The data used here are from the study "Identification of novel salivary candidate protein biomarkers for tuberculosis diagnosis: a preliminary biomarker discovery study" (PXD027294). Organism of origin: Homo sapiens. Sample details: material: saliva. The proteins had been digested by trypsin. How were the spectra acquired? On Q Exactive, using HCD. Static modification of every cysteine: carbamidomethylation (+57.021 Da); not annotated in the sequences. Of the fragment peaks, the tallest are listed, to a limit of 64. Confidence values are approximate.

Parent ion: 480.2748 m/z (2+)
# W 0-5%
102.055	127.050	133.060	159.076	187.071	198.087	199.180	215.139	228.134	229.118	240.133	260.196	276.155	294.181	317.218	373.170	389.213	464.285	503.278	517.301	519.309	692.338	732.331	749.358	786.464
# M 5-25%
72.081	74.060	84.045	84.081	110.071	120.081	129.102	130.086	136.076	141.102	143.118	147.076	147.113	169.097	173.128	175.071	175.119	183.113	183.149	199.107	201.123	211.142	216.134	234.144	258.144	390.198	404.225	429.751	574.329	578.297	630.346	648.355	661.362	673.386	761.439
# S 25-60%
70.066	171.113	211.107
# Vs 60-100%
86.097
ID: TPLT[Formyl]ATLSK (80%) / TPLTAT[Formyl]LSK (10%)
The doubt is over which residue is modified.
Protein's organism: Homo sapiens
Measured neutral mass: 958.535 Da
Ion assignments (best match): 86.097 (imm(L/I)), 70.066 (imm(P)), 171.113 (a(2)), 147.113 (y(1)), 429.751 (y(8)++), 761.439 (y(7)), 183.149 (int(PL-CO)), 129.102 (y(1)-H2O), 630.346 (y(6)-H2O), 234.144 (y(2)), 84.081 (imm(K-NH3)), 173.128 (int(LS-CO)), 201.123 (int(LS)), 74.060 (a(1)), 130.086 (y(1)-NH3), 648.355 (y(6)), 199.107 (b(2)), 211.142 (int(PL)), 183.113 (int(LS-H2O)), 216.134 (y(2)-H2O), 215.139 (int(TL)), 519.309 (y(5)), 294.181 (b(3)-H2O)